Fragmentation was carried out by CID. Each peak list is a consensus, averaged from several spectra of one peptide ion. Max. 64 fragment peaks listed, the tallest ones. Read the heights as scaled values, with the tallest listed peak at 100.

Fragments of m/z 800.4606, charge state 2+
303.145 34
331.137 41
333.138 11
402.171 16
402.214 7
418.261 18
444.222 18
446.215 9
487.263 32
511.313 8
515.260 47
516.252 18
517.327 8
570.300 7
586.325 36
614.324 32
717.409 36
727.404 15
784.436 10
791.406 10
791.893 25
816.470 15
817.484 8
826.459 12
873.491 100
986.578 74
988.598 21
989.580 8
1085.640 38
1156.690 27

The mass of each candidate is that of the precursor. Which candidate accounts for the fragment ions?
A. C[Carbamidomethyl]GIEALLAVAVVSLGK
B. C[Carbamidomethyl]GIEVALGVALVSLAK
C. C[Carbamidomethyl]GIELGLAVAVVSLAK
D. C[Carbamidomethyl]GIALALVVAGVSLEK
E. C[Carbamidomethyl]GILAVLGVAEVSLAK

Answer: E
How many b and y ions match? 1 for A, 3 for B, 3 for C, 5 for D and 14 for E.

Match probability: 99%
Interpreted peaks: 303.145 = a3 | 331.137 = b3 | 418.261 = y4 | 444.222 = b4 | 487.263 = a5 | 515.260 = b5 | 517.327 = y5 | 586.325 = a6 | 614.324 = b6 | 717.409 = y7 | 727.404 = b7 | 784.436 = b8 | 816.470 = y8 | 817.484 = y8 13C | 873.491 = y9 | 986.578 = y10 | 1085.640 = y11 | 1156.690 = y12